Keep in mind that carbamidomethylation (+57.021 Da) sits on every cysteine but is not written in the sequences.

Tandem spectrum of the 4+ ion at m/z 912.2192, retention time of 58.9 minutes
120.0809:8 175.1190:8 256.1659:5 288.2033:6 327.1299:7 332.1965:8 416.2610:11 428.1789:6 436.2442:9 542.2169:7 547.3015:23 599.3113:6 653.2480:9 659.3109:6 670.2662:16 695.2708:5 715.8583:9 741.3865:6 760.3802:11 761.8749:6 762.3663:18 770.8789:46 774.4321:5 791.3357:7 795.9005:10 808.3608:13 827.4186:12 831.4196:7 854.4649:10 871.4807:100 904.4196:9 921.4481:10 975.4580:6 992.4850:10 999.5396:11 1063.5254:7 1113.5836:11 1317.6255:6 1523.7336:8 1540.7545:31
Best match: MSQYANLLAAQGSIAAALAFLPDNTNQPNIMQLR
Confidence: 0.90
Modified residues: none
Chemical formula: C159H257N45O49S2
Calculated monoisotopic mass: 3644.8443 Da
Error: +0.9 ppm
Bond coverage: 14 of 33
Protein: Protein transport protein Sec31A (SEC31A, O94979)
Neutral mass: 3644.848 Da
Peaks accounted for:
y7: 871.4807
y13²⁺: 770.8789
y13: 1540.7545
y4: 547.3015
y13-NH3²⁺: 762.3663
b7: 808.3608
y14²⁺: 827.4186
y9: 1113.5836
y8: 999.5396
y3: 416.2610
b8: 921.4481
b9: 992.4850
b8-NH3: 904.4196
y7²⁺: 436.2442
Imm-F: 120.0809
internal LAF: 332.1965
y1: 175.1190
y13-NH3: 1523.7336
b7-NH3: 791.3357
internal PDN: 327.1299
b10: 1063.5254
internal PDNTN: 542.2169
y10-NH3²⁺: 599.3113
y2: 288.2033
b9-NH3: 975.4580
y13-H2O²⁺: 761.8749
b13-H2O: 1317.6255
internal PDNT: 428.1789
internal LAA: 256.1659
y6: 774.4321

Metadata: Derived from Homo sapiens. The protease used was trypsin. Fragmentation: HCD.